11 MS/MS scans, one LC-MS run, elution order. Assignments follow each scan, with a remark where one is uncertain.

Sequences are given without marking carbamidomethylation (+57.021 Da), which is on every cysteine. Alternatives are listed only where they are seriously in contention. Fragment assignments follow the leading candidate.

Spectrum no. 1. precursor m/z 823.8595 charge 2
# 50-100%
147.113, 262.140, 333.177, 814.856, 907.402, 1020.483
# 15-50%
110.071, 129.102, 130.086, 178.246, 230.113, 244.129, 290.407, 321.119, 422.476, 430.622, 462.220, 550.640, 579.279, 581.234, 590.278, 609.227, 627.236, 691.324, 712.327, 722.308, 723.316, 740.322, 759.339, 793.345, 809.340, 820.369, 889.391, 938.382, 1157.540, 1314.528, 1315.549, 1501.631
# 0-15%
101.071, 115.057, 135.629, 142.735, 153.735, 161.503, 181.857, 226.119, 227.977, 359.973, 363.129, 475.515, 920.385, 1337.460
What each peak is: immonium Q at 101.071, immonium H at 110.071, y1-H2O at 129.102, y1-NH3 at 130.086, y1 at 147.113, internal TQ at 230.113, y2-H2O at 244.129, y2 at 262.140, y3 at 333.177, y4 at 462.220, y10++ at 579.279, y5 at 590.278, b6-H2O at 609.227, b6 at 627.236, y6 at 691.324, a7 at 712.327, b7-H2O at 722.308, b7 at 740.322, y14++ at 759.339, b8-H2O at 809.340, p-H2O++ at 814.856, y7 at 820.369, y8-H2O at 889.391, y8 at 907.402, b9-H2O at 938.382, y9 at 1020.483, y10 at 1157.540
Candidates, best first:
1. EGSTDHLSETQEADK: 99%

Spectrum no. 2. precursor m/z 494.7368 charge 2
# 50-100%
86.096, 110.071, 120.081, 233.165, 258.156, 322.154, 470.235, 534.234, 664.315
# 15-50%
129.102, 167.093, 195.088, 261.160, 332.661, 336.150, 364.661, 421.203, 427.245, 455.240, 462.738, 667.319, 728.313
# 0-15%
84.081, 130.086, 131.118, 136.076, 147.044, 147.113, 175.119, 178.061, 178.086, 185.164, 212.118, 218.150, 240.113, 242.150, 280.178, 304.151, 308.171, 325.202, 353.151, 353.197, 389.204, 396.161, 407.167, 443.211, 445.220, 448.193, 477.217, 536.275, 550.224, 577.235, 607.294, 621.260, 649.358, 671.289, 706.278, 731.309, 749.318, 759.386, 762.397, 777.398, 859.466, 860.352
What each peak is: immonium L/I at 86.096, immonium H at 110.071, immonium F at 120.081, internal GH-CO at 167.093, y1 at 175.119, internal GH at 195.088, a2 at 233.165, y2-CH4SO at 258.156, b2 at 261.160, y5-CH4SO++ at 304.151, internal LGH at 308.171, y2 at 322.154, y6-CH4SO++ at 332.661, y5++ at 336.150, y6++ at 364.661, y7-CH4SO++ at 389.204, internal GHPD at 407.167, y7++ at 421.203, a4 at 427.245, b4 at 455.240, p-CH4SO++ at 462.738, y4-CH4SO at 470.235, y4 at 534.234, y5-CH4SO at 607.294, y6-CH4SO at 664.315, b6 at 667.319, y5 at 671.289, y6 at 728.313, y7-CH4SO at 777.398
Candidates, best first:
1. FLGHPDM[+15.9949]R: 99%

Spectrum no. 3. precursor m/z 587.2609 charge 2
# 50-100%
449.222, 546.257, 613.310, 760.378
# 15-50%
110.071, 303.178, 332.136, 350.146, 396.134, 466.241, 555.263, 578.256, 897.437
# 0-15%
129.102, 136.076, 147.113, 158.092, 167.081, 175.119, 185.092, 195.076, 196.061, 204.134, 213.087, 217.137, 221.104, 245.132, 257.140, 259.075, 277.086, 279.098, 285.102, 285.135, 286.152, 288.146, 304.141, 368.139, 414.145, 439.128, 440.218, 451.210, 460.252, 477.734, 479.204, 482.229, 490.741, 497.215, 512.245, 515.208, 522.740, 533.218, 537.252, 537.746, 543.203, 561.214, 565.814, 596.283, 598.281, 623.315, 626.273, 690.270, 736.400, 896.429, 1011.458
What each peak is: immonium H at 110.071, immonium Y at 136.076, y1-NH3 at 158.092, y1 at 175.119, b2-CH4SO at 213.087, internal HF-CO at 257.140, b2-H2O at 259.075, b2 at 277.086, internal M[+15.9949]H at 285.102, internal HF at 285.135, y3-NH3 at 286.152, y3 at 303.178, b3-CH4SO at 350.146, b3-H2O at 396.134, b3 at 414.145, y7++ at 449.222, y4 at 466.241, y8-CH4SO++ at 490.741, b4-CH4SO at 497.215, y8++ at 522.740, a4 at 533.218, b4-H2O at 543.203, p-CH4SO++ at 555.263, b4 at 561.214, p-H2O++ at 578.256, y5-NH3 at 596.283, y5 at 613.310, b5-H2O at 690.270, y6 at 760.378, y7 at 897.437
Candidates, best first:
1. EM[+15.9949]HFFYGAR: 99%

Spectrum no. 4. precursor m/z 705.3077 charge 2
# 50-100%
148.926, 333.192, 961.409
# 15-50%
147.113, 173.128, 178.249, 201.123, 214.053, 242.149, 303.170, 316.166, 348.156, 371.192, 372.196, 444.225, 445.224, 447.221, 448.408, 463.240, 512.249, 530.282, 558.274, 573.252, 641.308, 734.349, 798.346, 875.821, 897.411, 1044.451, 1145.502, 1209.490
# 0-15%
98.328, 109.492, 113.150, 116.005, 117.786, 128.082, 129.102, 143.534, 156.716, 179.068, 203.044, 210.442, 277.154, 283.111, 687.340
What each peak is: y1-H2O at 129.102, y1 at 147.113, a2 at 173.128, b2 at 201.123, y4 at 447.221, y7-CH4SO at 734.349, y7 at 798.346, y8-CH4SO at 897.411, y8 at 961.409, y9-CH4SO at 1044.451, y10 at 1209.490
Candidates, best first:
1. VTTM[+15.9949]YGM[+15.9949]FANDK: 90%

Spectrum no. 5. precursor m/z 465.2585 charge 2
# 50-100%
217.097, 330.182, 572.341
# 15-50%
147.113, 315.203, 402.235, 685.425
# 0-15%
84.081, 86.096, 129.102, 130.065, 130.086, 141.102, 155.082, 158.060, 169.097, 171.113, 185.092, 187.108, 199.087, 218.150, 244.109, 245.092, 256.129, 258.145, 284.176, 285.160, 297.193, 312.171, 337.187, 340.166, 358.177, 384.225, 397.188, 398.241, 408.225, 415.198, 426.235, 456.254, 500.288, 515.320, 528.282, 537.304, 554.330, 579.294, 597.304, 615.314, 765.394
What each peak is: immonium K-NH3 at 84.081, immonium L/I at 86.096, y1-H2O at 129.102, y1-NH3 at 130.086, y1 at 147.113, y3-H2O at 297.193, y3 at 315.203, b3-H2O at 397.188, b3 at 415.198, p-H2O++ at 456.254, y5 at 515.320, b5-H2O at 597.304, b5 at 615.314, b7-H2O at 765.394
Candidates, best first:
1. LWDSLAPK: 55%
2. LWDLSAPK: 20%
3. LWDSLPAK: 10%
Two adjacent residues could be the other way round.

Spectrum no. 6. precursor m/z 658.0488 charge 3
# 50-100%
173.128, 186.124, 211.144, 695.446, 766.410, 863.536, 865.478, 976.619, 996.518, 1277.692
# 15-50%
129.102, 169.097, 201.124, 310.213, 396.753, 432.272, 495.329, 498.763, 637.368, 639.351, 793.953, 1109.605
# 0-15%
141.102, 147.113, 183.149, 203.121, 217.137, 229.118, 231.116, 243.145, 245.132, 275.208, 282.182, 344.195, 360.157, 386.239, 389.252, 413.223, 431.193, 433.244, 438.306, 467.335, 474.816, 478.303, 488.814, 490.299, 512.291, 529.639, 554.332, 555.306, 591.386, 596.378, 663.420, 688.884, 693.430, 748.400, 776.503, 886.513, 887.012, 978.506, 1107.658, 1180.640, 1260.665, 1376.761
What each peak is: y1-H2O at 129.102, internal PA-CO at 141.102, y1 at 147.113, internal PA at 169.097, a2 at 173.128, internal PL-CO at 183.149, internal GK at 186.124, b2 at 201.124, internal MV-CO at 203.121, internal PL at 211.144, internal IM-CO at 217.137, internal VE at 229.118, internal MV at 231.116, internal NK at 243.145, internal IM at 245.132, y2 at 275.208, internal PAI at 282.182, internal PLV at 310.213, internal TNK at 344.195, internal MVE at 360.157, b4 at 386.239, y3 at 389.252, b8++ at 396.753, internal PAIM at 413.223, b9++ at 432.272, y7++ at 433.244, internal KPLV at 438.306, internal PLVPA at 478.303, b10++ at 488.814, y4 at 490.299, y8++ at 498.763, internal PAIMV at 512.291, b11++ at 554.332, y9++ at 555.306, internal PLVPAI at 591.386, b6 at 596.378, y5 at 637.368, y11++ at 639.351, y12++ at 688.884, b7 at 695.446, y6-H2O at 748.400, y6 at 766.410, y14++ at 793.953, b9 at 863.536, y7 at 865.478, y16++ at 886.513, y16++ isotope at 887.012, b10 at 976.619, y8-H2O at 978.506, y8 at 996.518, b11 at 1107.658, y9 at 1109.605, y10 at 1180.640, y11-NH3 at 1260.665, y11 at 1277.692, y12 at 1376.761
Candidates, best first:
1. SIGKPLVPAIMVEFTNKK: 99%

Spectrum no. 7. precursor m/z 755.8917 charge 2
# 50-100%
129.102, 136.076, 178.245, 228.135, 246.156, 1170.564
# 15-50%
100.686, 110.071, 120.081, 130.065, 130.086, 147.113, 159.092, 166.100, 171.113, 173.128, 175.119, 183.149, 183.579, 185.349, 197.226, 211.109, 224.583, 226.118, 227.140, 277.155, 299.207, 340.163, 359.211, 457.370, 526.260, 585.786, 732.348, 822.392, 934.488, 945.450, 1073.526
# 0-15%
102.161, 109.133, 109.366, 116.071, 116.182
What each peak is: immonium W at 159.092, y1 at 175.119, b2-NH3 at 211.109, b2 at 228.135, y2 at 246.156, internal PQN at 340.163, y10++ at 585.786, y6 at 732.348, y8 at 945.450, y9 at 1073.526, y10 at 1170.564
Candidates, best first:
1. LNLPQNVNAWDAR: 99%

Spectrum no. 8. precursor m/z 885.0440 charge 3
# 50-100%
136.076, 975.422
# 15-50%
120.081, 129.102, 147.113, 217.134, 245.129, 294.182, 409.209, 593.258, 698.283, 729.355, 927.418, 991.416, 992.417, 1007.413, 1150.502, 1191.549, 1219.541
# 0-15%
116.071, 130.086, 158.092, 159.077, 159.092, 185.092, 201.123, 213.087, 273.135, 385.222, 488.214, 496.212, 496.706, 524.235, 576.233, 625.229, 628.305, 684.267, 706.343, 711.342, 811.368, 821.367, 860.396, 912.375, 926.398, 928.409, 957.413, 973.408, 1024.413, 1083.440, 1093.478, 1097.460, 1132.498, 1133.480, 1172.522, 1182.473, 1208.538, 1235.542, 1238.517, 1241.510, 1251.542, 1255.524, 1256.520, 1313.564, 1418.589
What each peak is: immonium F at 120.081, y1-H2O at 129.102, y1-NH3 at 130.086, immonium Y at 136.076, y1 at 147.113, internal GT at 159.077, internal DP-CO at 185.092, a2 at 201.123, internal DP at 213.087, internal PF-CO at 217.134, internal PF at 245.129, y2 at 294.182, b3 at 385.222, y3 at 409.209, b8++ at 488.214, y4 at 524.235, b5 at 628.305, y5 at 684.267, b6-H2O at 711.342, b6 at 729.355, b7 at 860.396, y7 at 912.375, b8-H2O at 957.413, b8 at 975.422, a10 at 1191.549, b10 at 1219.541
Candidates, best first:
1. IDRNETMDPFYGTSNDICDDFK: 99%

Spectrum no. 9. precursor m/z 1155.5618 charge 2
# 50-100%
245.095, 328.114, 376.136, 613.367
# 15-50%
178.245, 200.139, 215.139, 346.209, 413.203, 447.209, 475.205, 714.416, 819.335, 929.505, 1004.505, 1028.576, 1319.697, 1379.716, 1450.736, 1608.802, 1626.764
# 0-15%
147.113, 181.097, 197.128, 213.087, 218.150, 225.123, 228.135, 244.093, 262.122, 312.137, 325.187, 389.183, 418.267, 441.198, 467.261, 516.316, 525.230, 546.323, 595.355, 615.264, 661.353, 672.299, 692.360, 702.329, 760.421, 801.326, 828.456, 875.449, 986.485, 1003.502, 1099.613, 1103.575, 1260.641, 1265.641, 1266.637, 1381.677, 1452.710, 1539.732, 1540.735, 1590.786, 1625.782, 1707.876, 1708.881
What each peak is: y1 at 147.113, a2 at 200.139, y2 at 218.150, b2 at 228.135, b3 at 325.187, y4 at 346.209, internal PMM[+15.9949] at 376.136, internal VGTM at 389.183, internal PGLGAA at 467.261, internal PMM[+15.9949]V at 475.205, y6 at 516.316, y7 at 613.367, b6 at 702.329, y8 at 714.416, y9 at 828.456, y10 at 929.505, y11 at 1028.576, y12 at 1099.613, y14 at 1319.697, y15 at 1450.736, y17-H2O at 1590.786, y17 at 1608.802, y18 at 1707.876, y18 isotope at 1708.881
Candidates, best first:
1. NLPMM[+15.9949]VGTMYGAVTNTPGLGAAK: 55%
2. NLPM[+15.9949]MVGTMYGAVTNTPGLGAAK: 35%
Positional isomers that this scan does not fully resolve.

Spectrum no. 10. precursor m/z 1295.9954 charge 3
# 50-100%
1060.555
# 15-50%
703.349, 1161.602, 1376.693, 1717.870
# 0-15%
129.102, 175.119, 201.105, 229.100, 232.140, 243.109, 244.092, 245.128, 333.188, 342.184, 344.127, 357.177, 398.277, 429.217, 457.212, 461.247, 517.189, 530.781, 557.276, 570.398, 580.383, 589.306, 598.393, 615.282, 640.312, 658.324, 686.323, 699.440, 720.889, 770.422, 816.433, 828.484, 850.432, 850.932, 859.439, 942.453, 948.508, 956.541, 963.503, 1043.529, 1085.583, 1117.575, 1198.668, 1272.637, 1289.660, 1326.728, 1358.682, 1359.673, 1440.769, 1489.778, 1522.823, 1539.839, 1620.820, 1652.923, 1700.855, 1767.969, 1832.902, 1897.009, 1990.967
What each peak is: y1 at 175.119, internal PM-CO at 201.105, internal PM at 229.100, y2 at 232.140, internal QN at 243.109, internal NE at 244.092, internal PF at 245.128, y3 at 333.188, internal PML at 342.184, internal DPM at 344.127, internal LNE at 357.177, b4 at 398.277, internal PMLS at 429.217, internal DPML at 457.212, y4 at 461.247, y9++ at 530.781, internal PMLSQ at 557.276, a6 at 570.398, b6-H2O at 580.383, y5 at 589.306, b6 at 598.393, internal PMLSQT at 658.324, y6-NH3 at 686.323, b7 at 699.440, y6 at 703.349, b13++ at 720.889, b14++ at 770.422, y7 at 816.433, b8 at 828.484, y15-H2O++ at 850.432, y15-NH3++ at 850.932, y15++ at 859.439, b17++ at 948.508, b9 at 956.541, y8 at 963.503, y9-NH3 at 1043.529, y9 at 1060.555, b10 at 1085.583, y10 at 1161.602, b11 at 1198.668, y11-NH3 at 1272.637, y11 at 1289.660, b12 at 1326.728, y12-H2O at 1358.682, y12-NH3 at 1359.673, y12 at 1376.693, b13 at 1440.769, y13 at 1489.778, b14-NH3 at 1522.823, b14 at 1539.839, y14 at 1620.820, b15 at 1652.923, y15-NH3 at 1700.855, y15 at 1717.870, y16 at 1832.902, y18 at 1990.967
Candidates, best first:
1. KVGLTVTEQELQNVLNEGTDPMLSQTPFINQQTGR: 99%

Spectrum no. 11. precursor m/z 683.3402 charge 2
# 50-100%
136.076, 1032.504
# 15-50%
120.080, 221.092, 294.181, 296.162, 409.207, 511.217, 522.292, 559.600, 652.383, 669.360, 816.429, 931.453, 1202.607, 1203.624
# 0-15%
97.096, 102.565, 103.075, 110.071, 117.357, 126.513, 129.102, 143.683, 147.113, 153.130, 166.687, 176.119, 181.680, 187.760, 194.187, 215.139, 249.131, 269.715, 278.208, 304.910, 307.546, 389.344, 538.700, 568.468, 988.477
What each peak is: immonium F at 120.080, y1-H2O at 129.102, immonium Y at 136.076, y1 at 147.113, internal IT at 215.139, b2 at 221.092, y2 at 294.181, y3 at 409.207, internal TDFF at 511.217, y4 at 522.292, y5 at 669.360, y6 at 816.429, y7 at 931.453, y8 at 1032.504, y10 at 1202.607
Candidates, best first:
1. YGITDFFLDFK: 99%

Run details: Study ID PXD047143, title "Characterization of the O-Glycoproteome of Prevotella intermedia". The material is from Prevotella intermedia ATCC 25611 = DSM 20706. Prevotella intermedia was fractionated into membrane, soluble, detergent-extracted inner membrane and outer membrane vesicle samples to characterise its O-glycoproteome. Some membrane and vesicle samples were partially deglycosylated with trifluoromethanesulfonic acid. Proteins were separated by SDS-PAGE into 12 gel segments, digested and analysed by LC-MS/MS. Sample details: strain: ATCC 25611. Digestion was done with trypsin. MS instrument: Orbitrap Fusion Lumos.